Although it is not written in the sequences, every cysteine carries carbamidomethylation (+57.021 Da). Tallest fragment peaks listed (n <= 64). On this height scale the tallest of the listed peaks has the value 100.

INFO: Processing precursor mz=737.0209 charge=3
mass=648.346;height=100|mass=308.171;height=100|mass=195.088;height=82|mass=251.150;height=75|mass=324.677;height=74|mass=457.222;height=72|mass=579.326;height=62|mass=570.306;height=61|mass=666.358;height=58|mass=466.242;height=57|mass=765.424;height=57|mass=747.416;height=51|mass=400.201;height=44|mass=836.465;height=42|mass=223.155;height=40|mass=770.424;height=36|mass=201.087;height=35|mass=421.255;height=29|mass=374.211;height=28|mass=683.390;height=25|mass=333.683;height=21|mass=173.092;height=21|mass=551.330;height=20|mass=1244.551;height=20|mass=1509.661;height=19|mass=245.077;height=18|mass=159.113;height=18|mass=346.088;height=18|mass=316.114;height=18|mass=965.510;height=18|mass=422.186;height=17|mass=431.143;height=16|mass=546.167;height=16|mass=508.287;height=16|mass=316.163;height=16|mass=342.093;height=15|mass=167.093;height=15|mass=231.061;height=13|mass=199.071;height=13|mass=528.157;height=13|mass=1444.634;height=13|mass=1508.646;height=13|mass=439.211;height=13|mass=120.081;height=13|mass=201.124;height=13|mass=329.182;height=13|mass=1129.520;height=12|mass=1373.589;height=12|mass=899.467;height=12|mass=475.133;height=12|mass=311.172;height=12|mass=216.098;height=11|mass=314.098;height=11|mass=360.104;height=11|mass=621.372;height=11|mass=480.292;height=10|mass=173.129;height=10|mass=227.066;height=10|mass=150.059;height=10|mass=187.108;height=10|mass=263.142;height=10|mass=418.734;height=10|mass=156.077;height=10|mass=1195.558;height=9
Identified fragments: 150.059 = y1 +M | 263.142 = y2 +L | 400.201 = y3 +H | 457.222 = y4 +G | 570.306 = y5 +L | 683.390 = y6 +L | 770.424 = y7 +S | 899.467 = y8 +E | 1129.520 = y10 +DD | 1244.551 = y11 +D | 1373.589 = y12 +E | 1444.634 = y13 +A | 251.150 = b2 +HI | 466.242 = b4 +SQ | 579.326 = b5 +I | 666.358 = b6 +S | 333.683 = b6²⁺ | 765.424 = b7 +V | 836.465 = b8 +A | 418.734 = b8²⁺ | 965.510 = b9 +E | 1195.558 = b11 +DD | 439.211 = y4-H2O | 648.346 = b6-H2O | 324.677 = b6-H2O²⁺ | 747.416 = b7-H2O | 374.211 = b7-H2O²⁺ | 1508.646 = b14-H2O | 223.155 = a2 | 551.330 = a5 | 159.113 = SV-CO internal | 167.093 = GH-CO internal | 173.092 = AE-CO internal | 173.129 = IS-CO internal | 187.108 = SV internal | 195.088 = GH internal | 201.087 = AE internal | 201.124 = IS internal | 216.098 = SQ internal | 227.066 = ED-H2O internal | 231.061 = DD internal | 245.077 = ED internal | 308.171 = LGH internal | 311.172 = ISQ-H2O internal | 316.114 = AED internal | 329.182 = ISQ internal | 342.093 = EDD-H2O internal | 346.088 = DDD internal | 360.104 = EDD internal | 421.255 = LLGH internal | 431.143 = AEDD internal | 475.133 = EDDD internal | 1509.661 = b14-H2O+i
Best match: HISQISVAEDDDESLLGHLM
Confidence: 99%
Theoretical neutral mass: 2208.0369 Da | Matched intensity: 92% | Bonds covered: 17 of 19 | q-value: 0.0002 | Protein: Adenosine 5'-monophosphoramidase HINT1 (HINT1, P49773) | Position in protein: 59-78 | Observed mass: 2208.041 Da | Peptide ends: one end was not made by the enzyme | Order taken from the database: H1-I2, S3-Q4

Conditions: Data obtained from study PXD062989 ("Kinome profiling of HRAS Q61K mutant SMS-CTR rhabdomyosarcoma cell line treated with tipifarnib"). The sample analysed here came from Homo sapiens. Sample conditions: strain: SMS-CTR; material: rhabdomyosarcoma cell line; genotype: HRAS Q61K mutant; extract: multiplexed kinase inhibitor bead enrichment. The protein sample was treated with trypsin for digestion. These are HCD spectra acquired on Q Exactive HF.